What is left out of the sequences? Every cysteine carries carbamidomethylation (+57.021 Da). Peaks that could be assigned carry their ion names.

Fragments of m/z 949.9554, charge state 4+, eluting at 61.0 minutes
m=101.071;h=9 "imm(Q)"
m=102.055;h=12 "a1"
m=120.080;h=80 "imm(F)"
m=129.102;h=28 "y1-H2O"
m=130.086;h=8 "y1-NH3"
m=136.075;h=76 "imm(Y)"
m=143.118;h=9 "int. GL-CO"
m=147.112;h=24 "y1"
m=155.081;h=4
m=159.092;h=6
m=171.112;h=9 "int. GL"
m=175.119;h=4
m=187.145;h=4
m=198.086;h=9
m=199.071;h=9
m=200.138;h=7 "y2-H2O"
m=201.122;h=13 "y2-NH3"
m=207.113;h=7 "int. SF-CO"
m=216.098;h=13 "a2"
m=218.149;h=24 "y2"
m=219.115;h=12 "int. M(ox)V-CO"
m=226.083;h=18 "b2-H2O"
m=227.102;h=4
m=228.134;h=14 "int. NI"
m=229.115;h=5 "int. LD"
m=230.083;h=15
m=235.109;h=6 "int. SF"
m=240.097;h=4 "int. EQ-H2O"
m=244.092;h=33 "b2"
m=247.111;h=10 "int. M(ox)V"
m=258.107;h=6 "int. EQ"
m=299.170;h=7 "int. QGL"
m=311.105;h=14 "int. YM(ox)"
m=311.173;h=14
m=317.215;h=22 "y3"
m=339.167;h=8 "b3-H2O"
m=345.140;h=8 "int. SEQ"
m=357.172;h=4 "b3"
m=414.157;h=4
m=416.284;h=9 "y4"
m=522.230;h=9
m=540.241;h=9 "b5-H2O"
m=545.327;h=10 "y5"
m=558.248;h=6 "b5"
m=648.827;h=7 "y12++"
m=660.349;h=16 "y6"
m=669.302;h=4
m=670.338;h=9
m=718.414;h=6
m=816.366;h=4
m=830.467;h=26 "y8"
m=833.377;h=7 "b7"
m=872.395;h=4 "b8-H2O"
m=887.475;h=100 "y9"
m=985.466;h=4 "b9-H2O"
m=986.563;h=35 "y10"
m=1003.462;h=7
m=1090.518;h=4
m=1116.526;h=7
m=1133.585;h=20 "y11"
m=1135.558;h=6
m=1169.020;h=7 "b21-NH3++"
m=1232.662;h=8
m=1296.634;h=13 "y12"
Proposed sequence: ENINSFQGLLDGKYDDLSEQSFYM(ox)VGGIDEVVAK - 0.90
Elemental formula: C167H254N40O59S; Theoretical neutral mass: 3795.7826 Da; Precursor error: +2.6 ppm; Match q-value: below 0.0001; Order not fixed by the main ion series: E1-N2, N4-S5, F6-Q7, G8-F22, G27-I28

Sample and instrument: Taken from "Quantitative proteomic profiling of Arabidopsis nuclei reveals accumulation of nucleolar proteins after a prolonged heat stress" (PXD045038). The specimen is from Arabidopsis thaliana. The sample: strain: Col-0; material: seedling nuclei; time: 15-day-old seedlings; medium: MS medium with 1% sucrose; extract: nuclear protein extract. The proteins were cleaved with trypsin. For these measurements the instrument was Q Exactive Plus.